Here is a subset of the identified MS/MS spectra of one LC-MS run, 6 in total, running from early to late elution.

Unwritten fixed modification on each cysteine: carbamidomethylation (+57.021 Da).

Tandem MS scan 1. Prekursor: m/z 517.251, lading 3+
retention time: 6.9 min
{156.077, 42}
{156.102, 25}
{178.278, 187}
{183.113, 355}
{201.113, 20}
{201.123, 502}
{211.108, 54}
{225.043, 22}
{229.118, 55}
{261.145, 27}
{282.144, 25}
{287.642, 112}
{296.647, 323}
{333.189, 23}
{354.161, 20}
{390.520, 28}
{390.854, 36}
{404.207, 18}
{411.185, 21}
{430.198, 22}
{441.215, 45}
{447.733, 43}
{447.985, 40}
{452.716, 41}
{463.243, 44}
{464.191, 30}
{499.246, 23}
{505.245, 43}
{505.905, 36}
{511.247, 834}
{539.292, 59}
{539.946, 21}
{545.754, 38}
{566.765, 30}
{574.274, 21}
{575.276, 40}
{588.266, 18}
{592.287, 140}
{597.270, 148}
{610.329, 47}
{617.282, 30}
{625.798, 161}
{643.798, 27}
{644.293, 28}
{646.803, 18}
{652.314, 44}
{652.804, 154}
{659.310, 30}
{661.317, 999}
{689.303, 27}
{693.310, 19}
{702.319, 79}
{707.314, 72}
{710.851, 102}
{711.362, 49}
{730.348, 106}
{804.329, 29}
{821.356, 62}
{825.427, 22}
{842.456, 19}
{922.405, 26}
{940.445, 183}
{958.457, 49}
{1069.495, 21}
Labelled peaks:
201.123  a2
211.108  b2-H2O
229.118  b2
282.144  b3-H2O
287.642  y4-H2O²⁺
296.647  y4²⁺
354.161  y5²⁺
411.185  y6²⁺
441.215  y11³⁺
463.243  y3
511.247  parent-H2O³⁺
539.292  b5-H2O
566.765  y9-NH3²⁺
574.274  y4-H2O
575.276  y9²⁺
592.287  y4
610.329  b6-H2O
617.282  y10-NH3²⁺
625.798  y10²⁺
652.314  y11-H2O²⁺
652.804  y11-NH3²⁺
661.317  y11²⁺
689.303  y5-H2O
693.310  b12-H2O²⁺
702.319  b12²⁺
707.314  y5
710.851  y12²⁺
804.329  y6-NH3
821.356  y6
825.427  b8-H2O
922.405  y7
940.445  b9-H2O
958.457  b9
1069.495  b10-H2O
Rank 1: EVATRATNDERCK (confidence 0.99)
From protein: Tyrosine-protein phosphatase non-receptor type 21 (PTPN21, Q16825)

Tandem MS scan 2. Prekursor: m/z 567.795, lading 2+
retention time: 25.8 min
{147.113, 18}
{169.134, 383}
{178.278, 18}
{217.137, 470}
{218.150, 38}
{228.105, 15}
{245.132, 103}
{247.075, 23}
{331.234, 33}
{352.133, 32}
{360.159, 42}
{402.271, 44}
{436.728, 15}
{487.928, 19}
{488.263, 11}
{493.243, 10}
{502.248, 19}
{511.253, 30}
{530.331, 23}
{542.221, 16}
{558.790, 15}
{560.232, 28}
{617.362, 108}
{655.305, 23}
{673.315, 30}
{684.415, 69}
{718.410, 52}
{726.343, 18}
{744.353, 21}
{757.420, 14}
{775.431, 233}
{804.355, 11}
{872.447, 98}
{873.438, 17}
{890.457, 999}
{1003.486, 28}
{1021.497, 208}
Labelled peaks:
147.113  y1
217.137  a2
218.150  y2
245.132  b2
247.075  int(MD)
331.234  y3
360.159  b3
402.271  y4
436.728  y9-H2O²⁺
502.248  y10-H2O²⁺
511.253  y10²⁺
530.331  y5
558.790  parent-H2O²⁺
617.362  y6
718.410  y7
757.420  y8-H2O
775.431  y8
804.355  b8
872.447  y9-H2O
873.438  y9-NH3
890.457  y9
1003.486  y10-H2O
1021.497  y10
Rank 1: LMDGTSQALAK (confidence 0.99)
From protein: Wings apart-like protein homolog (WAPL, Q7Z5K2)

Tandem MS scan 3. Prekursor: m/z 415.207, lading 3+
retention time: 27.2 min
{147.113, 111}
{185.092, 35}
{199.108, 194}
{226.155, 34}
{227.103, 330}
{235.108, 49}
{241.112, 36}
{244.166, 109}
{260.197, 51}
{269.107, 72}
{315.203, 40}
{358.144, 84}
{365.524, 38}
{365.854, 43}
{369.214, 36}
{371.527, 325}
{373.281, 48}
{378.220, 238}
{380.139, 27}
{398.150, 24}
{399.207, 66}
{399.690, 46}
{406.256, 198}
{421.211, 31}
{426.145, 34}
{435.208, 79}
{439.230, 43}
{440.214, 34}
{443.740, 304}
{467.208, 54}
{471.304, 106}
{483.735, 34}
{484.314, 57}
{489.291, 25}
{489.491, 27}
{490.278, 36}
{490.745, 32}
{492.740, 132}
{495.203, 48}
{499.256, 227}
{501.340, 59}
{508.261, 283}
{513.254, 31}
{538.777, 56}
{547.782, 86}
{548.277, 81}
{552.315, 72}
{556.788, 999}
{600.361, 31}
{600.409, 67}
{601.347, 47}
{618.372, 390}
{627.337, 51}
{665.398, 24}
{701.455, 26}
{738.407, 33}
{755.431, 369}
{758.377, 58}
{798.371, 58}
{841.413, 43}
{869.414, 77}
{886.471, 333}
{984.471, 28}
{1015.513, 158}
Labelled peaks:
147.113  y1
199.108  int(PE-CO)
226.155  y2-H2O
227.103  int(PE)
241.112  int(MH-CO)
244.166  y2
269.107  int(MH)
315.203  y3
358.144  b3
371.527  y9³⁺
378.220  y6²⁺
380.139  int(EMH-H2O)
398.150  int(EMH)
443.740  y7²⁺
471.304  y4
495.203  int(PEMH)
499.256  y8-H2O²⁺
508.261  y8²⁺
547.782  y9-H2O²⁺
548.277  y9-NH3²⁺
556.788  y9²⁺
601.347  y5-NH3
618.372  y5
738.407  y6-NH3
755.431  y6
798.371  int(PEMHFR)
886.471  y7
1015.513  y8
Rank 1: MPEMHFRAPK (confidence 0.99)
From protein: Neuroblast differentiation-associated protein AHNAK (AHNAK, Q09666)

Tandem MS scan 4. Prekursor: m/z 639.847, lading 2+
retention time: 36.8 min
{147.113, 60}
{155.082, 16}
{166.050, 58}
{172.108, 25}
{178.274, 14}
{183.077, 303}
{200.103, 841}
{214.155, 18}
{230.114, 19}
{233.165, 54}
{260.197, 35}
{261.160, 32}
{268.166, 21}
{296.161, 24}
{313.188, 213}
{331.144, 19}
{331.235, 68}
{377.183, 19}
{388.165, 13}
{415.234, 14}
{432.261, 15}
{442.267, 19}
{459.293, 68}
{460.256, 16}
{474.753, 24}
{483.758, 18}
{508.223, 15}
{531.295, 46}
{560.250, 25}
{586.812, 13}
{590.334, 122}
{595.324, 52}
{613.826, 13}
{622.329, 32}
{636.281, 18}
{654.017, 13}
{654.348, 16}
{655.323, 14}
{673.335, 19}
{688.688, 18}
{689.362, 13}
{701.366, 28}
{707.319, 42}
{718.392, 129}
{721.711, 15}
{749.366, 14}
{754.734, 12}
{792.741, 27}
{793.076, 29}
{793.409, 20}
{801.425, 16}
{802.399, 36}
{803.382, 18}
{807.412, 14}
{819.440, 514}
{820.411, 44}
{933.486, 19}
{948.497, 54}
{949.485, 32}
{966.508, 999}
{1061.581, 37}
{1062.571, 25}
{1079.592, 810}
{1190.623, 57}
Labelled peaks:
147.113  y1
172.108  a2
183.077  b2-NH3
200.103  b2
230.114  int(TQ)
233.165  int(IF-CO)
260.197  y2
261.160  int(IF)
296.161  b3-NH3
313.188  b3
331.144  int(MQA)
331.235  y3
377.183  int(FTQ)
388.165  int(QMQ)
432.261  a4
442.267  y4-NH3
459.293  y4
460.256  b4
474.753  y8-H2O²⁺
483.758  y8²⁺
508.223  int(FTQM)
531.295  y9-H2O²⁺
590.334  y5
595.324  y10-H2O²⁺
689.362  b6
701.366  y6-NH3
718.392  y6
801.425  y7-H2O
802.399  b7-H2O
803.382  b7-NH3
819.440  y7
820.411  b7
948.497  y8-H2O
949.485  y8-NH3
966.508  y8
1061.581  y9-H2O
1062.571  y9-NH3
1079.592  y9
1190.623  y10-NH3
Rank 1: AQIFTQMQALK (confidence 0.99)

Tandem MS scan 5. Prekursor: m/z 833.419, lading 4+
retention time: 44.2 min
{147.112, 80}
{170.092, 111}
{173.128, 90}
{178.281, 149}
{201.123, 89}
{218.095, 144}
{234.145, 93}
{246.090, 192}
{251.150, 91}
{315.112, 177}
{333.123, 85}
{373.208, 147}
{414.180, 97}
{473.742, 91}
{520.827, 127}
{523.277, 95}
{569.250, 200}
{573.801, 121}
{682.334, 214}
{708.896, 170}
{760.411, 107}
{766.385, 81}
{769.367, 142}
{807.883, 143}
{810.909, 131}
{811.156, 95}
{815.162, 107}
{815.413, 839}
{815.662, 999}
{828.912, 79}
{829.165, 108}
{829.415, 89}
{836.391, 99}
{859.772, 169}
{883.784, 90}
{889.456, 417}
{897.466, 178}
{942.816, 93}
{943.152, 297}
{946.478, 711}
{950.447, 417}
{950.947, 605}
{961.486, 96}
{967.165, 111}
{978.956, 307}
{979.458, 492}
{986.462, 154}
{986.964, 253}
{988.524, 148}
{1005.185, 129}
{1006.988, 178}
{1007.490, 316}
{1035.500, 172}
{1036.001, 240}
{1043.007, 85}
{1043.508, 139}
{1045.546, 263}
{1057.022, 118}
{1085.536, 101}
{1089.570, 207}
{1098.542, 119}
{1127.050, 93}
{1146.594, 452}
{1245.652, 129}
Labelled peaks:
147.112  y1
218.095  a2
234.145  y2
246.090  b2
315.112  b3-H2O
333.123  b3
414.180  b4-H2O
473.742  y8²⁺
523.277  y9²⁺
569.250  b5
573.801  y10²⁺
682.334  b6
760.411  y6
769.367  b7
828.912  parent-H2O⁴⁺
829.165  parent-NH3⁴⁺
829.415  parent-NH3⁴⁺ iso1
883.784  y23³⁺
889.456  y7
946.478  y8
967.165  y25³⁺
1045.546  y9
1146.594  y10
1245.652  y11
Rank 1: NMSVHLSP[+15.9949]CFRDVQIGDIVTVGECRPLSK (confidence 0.99)

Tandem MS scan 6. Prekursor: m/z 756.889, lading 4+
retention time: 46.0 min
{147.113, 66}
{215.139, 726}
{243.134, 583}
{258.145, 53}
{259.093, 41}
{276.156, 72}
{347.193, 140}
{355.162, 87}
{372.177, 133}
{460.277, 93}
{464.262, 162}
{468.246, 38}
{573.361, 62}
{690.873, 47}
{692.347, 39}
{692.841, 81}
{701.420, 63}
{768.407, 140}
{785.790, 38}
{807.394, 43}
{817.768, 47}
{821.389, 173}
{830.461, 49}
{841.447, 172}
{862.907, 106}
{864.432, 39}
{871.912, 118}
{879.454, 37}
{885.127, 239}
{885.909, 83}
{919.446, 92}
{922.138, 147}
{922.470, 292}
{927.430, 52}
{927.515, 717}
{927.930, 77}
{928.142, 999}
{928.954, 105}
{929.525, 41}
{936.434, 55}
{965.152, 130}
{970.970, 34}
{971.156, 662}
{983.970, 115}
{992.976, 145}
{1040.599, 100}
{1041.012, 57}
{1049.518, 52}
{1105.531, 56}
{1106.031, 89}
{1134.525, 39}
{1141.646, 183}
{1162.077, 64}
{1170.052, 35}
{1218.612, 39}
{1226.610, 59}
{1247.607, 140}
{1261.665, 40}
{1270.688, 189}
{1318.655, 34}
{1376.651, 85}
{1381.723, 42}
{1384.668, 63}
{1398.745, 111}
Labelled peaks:
147.113  y1
215.139  a2
243.134  b2
258.145  y2-H2O
259.093  int(EE)
276.156  y2
347.193  y3
355.162  int(PEQ)
372.177  b3
460.277  y4
464.262  y8²⁺
468.246  int(LPEQ)
573.361  y5
690.873  y12-H2O²⁺
701.420  y6
768.407  y13²⁺
817.768  y20³⁺
830.461  y7
841.447  y21³⁺
885.127  y22³⁺
927.515  y8
928.142  y23³⁺
971.156  y24³⁺
983.970  b16-H2O²⁺
992.976  b16²⁺
1040.599  y9
1041.012  b17-NH3²⁺
1049.518  b17²⁺
1141.646  y10
1261.665  y21²⁺
1270.688  y11
1376.651  b11
1381.723  y12-NH3
1398.745  y12
Rank 1: IEEMAEQERFLLHQETLPEQLLAEK (confidence 0.99)
From protein: Nuclear pore complex protein Nup133 (NUP133, Q8WUM0)

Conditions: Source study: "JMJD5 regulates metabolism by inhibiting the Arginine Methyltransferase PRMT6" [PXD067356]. Species listed for the study: Homo sapiens and Mus musculus. Recorded for this sample: genotype: JMJD5 catalytically dead mutant. Cleavage enzyme: trypsin. The instrument was Orbitrap Fusion Lumos, and the fragmentation method was HCD.